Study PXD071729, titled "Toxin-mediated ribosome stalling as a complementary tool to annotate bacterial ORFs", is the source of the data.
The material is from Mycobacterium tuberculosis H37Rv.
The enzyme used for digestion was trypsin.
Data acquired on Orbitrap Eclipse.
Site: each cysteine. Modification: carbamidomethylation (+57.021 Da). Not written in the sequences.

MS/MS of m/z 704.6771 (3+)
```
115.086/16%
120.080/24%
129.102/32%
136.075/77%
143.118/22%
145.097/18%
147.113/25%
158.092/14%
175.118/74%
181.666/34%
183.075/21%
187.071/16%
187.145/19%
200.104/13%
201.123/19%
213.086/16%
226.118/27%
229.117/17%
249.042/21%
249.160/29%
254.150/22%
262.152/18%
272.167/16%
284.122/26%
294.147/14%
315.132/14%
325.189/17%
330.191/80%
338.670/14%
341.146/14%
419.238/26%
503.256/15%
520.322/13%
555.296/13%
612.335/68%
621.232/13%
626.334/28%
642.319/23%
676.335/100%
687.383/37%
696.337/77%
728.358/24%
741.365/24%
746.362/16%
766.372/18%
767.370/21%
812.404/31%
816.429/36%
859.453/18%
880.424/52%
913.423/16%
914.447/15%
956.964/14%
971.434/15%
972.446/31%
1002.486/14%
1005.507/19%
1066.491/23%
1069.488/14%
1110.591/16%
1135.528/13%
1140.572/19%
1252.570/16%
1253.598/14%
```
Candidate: ADKTTQTIYIDADPGEVM(ox)K (90%)
Elemental formula: C90H146N22O34S; Monoisotopic mass: 2111.0093 Da; Share of listed intensity explained: 29%; Backbone bonds with an ion: 7 of 18; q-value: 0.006; Source protein: Conserved protein TB16.3 (TB16.3, O53519); Organism: Mycobacterium tuberculosis; Neutral mass: 2111.009 Da; Order not fixed by the main ion series: A1-D2, K3-T7, Y9-D13, G15-V17
Labelled peaks:
147.113: y(1)
294.147: y(2)
676.335: y(6)
338.670: y(6)²⁺
187.071: b(2)
746.362: b(7)
859.453: b(8)
767.370: b(14)²⁺
129.102: y(1)-H2O
612.335: y(6)-CH4SO
913.423: y(9)-CH4SO
728.358: b(7)-H2O
284.122: internal ADP
341.146: internal ADPG
136.075: immonium Y